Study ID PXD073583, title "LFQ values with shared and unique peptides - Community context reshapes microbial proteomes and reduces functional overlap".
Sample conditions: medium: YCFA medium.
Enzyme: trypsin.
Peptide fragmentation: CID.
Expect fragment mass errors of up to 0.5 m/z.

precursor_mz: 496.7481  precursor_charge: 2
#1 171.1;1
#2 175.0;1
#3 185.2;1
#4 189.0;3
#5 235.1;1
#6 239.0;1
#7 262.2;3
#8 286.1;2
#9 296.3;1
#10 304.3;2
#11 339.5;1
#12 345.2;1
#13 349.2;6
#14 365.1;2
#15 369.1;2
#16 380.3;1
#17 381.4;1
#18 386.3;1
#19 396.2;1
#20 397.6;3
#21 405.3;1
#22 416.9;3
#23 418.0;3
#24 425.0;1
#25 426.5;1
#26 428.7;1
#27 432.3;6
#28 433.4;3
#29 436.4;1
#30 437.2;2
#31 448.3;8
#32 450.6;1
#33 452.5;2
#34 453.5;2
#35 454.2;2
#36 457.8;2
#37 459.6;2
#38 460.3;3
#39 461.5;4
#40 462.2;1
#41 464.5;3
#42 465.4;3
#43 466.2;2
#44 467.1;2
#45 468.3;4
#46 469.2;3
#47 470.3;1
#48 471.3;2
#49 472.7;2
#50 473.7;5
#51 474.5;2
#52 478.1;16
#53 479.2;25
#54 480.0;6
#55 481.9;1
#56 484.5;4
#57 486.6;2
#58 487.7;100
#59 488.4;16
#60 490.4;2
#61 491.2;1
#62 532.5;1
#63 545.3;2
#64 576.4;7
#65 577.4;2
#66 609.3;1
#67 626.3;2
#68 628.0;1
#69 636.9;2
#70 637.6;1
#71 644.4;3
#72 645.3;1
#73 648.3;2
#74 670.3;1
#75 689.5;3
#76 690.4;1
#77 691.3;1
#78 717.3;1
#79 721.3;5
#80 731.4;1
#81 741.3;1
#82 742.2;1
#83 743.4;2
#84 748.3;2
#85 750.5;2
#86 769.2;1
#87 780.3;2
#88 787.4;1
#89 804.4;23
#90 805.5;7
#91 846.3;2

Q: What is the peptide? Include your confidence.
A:
  STDIQVSDK (almost certain)

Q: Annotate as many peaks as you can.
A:
  189.0 b2
  262.2 y2
  304.3 b3
  349.2 y3
  448.3 y4
  487.7 precursor-18^2+
  576.4 y5
  577.4 y5 iso1
  626.3 b6-18
  644.4 b6
  645.3 b6 iso1
  689.5 y6
  690.4 y6 iso1
  804.4 y7
  805.5 y7 iso1